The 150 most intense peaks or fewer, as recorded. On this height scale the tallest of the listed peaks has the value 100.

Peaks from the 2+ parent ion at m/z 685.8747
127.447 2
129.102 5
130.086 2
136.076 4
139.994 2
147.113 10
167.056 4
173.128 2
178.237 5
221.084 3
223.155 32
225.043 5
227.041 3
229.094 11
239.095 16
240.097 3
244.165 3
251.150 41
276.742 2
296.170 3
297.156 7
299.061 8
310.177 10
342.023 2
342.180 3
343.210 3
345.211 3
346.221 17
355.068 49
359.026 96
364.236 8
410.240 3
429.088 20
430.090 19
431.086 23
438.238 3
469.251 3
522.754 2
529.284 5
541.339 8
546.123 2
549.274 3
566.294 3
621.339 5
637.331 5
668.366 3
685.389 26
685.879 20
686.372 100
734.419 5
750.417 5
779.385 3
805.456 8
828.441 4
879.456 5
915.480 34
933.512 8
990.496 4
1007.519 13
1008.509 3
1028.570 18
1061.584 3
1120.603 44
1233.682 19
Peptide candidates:
- HLIQELAQQYK (99%)
Modified residues: none | Formula: C62H99N17O18 | Intensity explained: 36% | Bonds covered: 10 of 10 | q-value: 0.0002 | Neutral mass: 1369.735 Da | Residues the ladder does not order: none
Ions assigned: y1-H2O = 129.102; y1-NH3 = 130.086; imm Y = 136.076; y1 = 147.113; a2 = 223.155; b2 = 251.150; y2 = 310.177; b3-H2O = 346.221; b3 = 364.236; y3 = 438.238; y4-NH3 = 549.274; y4 = 566.294; b5 = 621.339; y5 = 637.331; prec^2 = 685.879; b6 = 734.419; y6 = 750.417; b7 = 805.456; y7 = 879.456; b8 = 933.512; y8-NH3 = 990.496; y8 = 1007.519; b9 = 1061.584; y9 = 1120.603; y10 = 1233.682

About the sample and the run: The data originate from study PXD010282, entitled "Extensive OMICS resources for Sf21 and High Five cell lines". The study's record names Spodoptera frugiperda and Trichoplusia ni. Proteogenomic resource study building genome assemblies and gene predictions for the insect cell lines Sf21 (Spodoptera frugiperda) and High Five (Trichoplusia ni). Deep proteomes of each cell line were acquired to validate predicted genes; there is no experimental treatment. Proteolytic enzyme: trypsin. Fragments with a clear isotope pattern were recalculated as singly charged ions.